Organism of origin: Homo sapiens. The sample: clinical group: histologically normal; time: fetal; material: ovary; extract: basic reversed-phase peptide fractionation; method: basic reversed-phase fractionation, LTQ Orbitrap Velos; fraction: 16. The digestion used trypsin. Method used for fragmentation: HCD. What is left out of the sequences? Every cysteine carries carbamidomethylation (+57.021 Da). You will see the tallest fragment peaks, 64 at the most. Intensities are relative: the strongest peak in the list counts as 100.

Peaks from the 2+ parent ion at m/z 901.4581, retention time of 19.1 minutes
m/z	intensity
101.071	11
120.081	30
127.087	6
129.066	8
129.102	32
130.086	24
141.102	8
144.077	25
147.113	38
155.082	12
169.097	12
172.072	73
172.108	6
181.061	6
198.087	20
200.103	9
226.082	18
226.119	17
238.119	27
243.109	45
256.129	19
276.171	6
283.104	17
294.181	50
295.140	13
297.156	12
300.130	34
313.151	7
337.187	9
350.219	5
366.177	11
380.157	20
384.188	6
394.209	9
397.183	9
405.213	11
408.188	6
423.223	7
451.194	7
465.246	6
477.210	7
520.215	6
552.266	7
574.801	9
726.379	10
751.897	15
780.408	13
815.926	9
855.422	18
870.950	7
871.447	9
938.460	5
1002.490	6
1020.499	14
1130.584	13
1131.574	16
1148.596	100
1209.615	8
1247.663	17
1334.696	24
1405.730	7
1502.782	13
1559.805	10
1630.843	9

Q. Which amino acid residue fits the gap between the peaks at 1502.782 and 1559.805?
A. The interval measures 57.023 and matches glycine (G), residue mass 57.021.

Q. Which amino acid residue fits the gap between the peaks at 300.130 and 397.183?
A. The match is proline (P): gap 97.053, residue mass 97.053.

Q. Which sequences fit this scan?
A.
1. [Carbamyl]-QAGPASVPLRTEEEFK - 99%

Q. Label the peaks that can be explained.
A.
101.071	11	Imm-Q
120.081	30	Imm-F
127.087	6	int GP-CO
129.066	8	int AG
129.102	32	y1-H2O
130.086	24	y1-NH3
141.102	8	int PA-CO
144.077	25	a1
147.113	38	y1
155.082	12	int GP
169.097	12	int PA
172.072	73	b1
172.108	6	?
181.061	6	?
198.087	20	?
200.103	9	?
226.082	18	b2-NH3
226.119	17	int AGP
238.119	27	int PAS-H2O
243.109	45	b2
256.129	19	int PAS
276.171	6	y2-H2O
283.104	17	b3-NH3
294.181	50	y2
295.140	13	?
297.156	12	int AGPA
300.130	34	b3
313.151	7	int GPAS
337.187	9	?
350.219	5	?
366.177	11	?
380.157	20	b4-NH3
384.188	6	?
394.209	9	?
397.183	9	b4
405.213	11	y3-H2O
408.188	6	?
423.223	7	y3
451.194	7	b5-NH3
465.246	6	?
477.210	7	?
520.215	6	?
552.266	7	y4
574.801	9	y9^2
726.379	10	int PLRTEE
751.897	15	y13^2
780.408	13	y14^2
815.926	9	y15^2
855.422	18	?
870.950	7	?
871.447	9	?
938.460	5	y7
1002.490	6	?
1020.499	14	?
1130.584	13	y9-H2O
1131.574	16	y9-NH3
1148.596	100	y9
1209.615	8	?
1247.663	17	y10
1334.696	24	y11
1405.730	7	y12
1502.782	13	y13
1559.805	10	y14
1630.843	9	y15